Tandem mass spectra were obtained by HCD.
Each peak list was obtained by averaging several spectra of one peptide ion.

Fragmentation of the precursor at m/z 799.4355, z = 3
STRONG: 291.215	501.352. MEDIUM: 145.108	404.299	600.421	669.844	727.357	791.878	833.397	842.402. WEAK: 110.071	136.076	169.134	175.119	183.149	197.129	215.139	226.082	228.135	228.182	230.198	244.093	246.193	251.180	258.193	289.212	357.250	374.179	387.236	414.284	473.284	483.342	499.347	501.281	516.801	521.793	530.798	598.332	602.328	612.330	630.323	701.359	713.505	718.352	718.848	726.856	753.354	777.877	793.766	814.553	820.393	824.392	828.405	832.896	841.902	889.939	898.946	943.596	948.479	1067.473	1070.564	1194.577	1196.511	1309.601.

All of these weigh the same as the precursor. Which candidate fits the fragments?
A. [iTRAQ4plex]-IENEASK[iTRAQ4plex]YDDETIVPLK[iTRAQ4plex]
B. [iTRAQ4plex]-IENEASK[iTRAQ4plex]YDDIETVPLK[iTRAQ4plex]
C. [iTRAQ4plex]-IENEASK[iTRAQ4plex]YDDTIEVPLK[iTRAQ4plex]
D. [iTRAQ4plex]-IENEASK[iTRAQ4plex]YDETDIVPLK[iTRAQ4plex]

Option A. Matching the b and y ions to the spectrum gives 21 for A, 17 for B, 18 for C and 18 for D.

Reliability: 99%
Peak identities:
ion	m/z
immonium Y	136.08
cleaved tag	145.11
int VP-CO	169.13
int VP	197.13
int TI	215.14
int EN-H2O	226.08
a1	230.20
int EN	244.09
y3²⁺	251.18
b1	258.19
y1	291.22
b2	387.24
y2	404.30
a3	473.28
y3-H2O	483.34
b3	501.28
y3	501.35
b7-H2O²⁺	521.79
b7²⁺	530.80
y4	600.42
a4	602.33
b8²⁺	612.33
b4	630.32
b9²⁺	669.84
b5	701.36
y5	713.51
b10-H2O²⁺	718.35
b10-NH3²⁺	718.85
b10²⁺	727.36
b11²⁺	791.88
prec-NH3³⁺	793.77
y6	814.55
b12-H2O²⁺	833.40
b12²⁺	842.40
b13-H2O²⁺	889.94
b13²⁺	898.95
y7	943.60
b14²⁺	948.48